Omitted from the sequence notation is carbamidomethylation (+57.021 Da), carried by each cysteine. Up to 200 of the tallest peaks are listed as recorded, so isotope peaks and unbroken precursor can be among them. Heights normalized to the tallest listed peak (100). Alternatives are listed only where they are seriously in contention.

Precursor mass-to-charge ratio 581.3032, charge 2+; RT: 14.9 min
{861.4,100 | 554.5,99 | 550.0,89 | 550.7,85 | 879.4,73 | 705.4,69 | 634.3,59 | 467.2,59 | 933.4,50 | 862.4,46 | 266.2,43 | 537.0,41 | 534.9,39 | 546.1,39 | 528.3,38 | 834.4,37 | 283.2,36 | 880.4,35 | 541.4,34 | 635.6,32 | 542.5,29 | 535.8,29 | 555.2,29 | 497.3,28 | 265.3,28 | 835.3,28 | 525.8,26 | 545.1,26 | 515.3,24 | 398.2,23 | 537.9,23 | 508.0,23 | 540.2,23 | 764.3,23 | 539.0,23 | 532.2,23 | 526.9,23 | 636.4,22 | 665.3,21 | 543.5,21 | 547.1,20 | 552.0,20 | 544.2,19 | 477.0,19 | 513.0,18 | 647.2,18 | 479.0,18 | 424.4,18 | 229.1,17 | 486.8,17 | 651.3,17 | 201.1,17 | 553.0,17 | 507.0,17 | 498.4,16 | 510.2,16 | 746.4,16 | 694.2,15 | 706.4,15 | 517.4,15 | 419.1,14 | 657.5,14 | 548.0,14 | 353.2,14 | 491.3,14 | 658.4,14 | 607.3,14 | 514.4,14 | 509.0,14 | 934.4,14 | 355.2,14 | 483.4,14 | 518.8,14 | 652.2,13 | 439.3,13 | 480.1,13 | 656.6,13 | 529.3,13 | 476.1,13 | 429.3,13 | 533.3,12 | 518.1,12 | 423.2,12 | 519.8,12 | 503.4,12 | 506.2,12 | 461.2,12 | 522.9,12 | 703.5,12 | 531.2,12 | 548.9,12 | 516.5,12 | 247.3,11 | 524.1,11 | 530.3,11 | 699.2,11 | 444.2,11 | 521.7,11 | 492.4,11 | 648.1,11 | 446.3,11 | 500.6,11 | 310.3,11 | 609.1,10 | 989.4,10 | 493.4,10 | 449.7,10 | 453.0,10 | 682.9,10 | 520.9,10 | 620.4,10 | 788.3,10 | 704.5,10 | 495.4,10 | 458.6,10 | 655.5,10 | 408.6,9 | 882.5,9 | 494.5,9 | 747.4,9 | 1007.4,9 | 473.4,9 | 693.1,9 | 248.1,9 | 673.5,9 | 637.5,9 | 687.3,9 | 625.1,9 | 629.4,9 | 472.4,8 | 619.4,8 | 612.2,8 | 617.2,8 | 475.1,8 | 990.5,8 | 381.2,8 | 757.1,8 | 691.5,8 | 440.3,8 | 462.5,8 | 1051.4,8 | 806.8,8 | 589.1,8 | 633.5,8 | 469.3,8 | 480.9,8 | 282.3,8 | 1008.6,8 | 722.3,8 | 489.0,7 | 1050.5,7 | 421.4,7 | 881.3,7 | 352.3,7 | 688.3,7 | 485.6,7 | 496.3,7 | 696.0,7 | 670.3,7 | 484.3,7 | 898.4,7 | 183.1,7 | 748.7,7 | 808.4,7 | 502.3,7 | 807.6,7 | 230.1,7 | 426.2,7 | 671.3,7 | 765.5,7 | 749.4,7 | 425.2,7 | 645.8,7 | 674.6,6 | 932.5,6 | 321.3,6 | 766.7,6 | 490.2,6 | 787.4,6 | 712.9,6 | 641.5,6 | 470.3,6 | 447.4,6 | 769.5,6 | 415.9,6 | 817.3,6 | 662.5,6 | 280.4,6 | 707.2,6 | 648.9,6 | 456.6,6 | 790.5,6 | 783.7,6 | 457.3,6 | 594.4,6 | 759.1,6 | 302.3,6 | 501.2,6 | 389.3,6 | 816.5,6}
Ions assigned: 283.2 y(2) +QK(+8.01), 398.2 y(3) +D, 497.3 y(4) +V, 634.3 y(5) +H, 705.4 y(6) +A, 834.4 y(7) +E, 933.4 y(8) +V, 467.2 y(8)^2+, 229.1 b(2) +EV, 457.3 b(4) +VE, 528.3 b(5) +A, 665.3 b(6) +H, 764.3 b(7) +V, 879.4 b(8) +D, 1007.4 b(9) +Q, 816.5 y(7)-H2O, 439.3 b(4)-H2O, 510.2 b(5)-H2O, 746.4 b(7)-H2O, 861.4 b(8)-H2O, 201.1 a(2), 429.3 a(4), 529.3 b(5) M+1, 706.4 y(6) M+1, 747.4 b(7)-H2O M+1, 765.5 b(7) M+1, 862.4 b(8)-H2O M+1, 880.4 b(8) M+1, 934.4 y(8) M+1, 1008.6 b(9) M+1
Rank 1: EVVEAHVDQK(+8.01) [0.99]
Modifications: a heavy SILAC label on K10 | Calculated monoisotopic mass: 1160.5917 Da | Error: +0.1 ppm | Cleavages seen: 8 of 9 | Protein match: Glutamine amidotransferase-like class 1 domain-containing protein 3, mitochondrial (GATD3, P0DPI2) | Position in protein: 224-233 | Taxon: Homo sapiens | Precursor neutral mass: 1160.592 Da | Order taken from the database: E1-V2

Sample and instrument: The specimen is from Homo sapiens. The sample: strain: RPE-1; material: cell lysate; extract: GFP nanotrap immunoprecipitation; silac channels: GFP (light), GFP-SNX3 (medium), GFP-SNX12 (heavy). Digestion protease: trypsin. MS instrument: LTQ Orbitrap Velos | fragmentation: CID. Expect fragment mass errors of up to 0.5 m/z.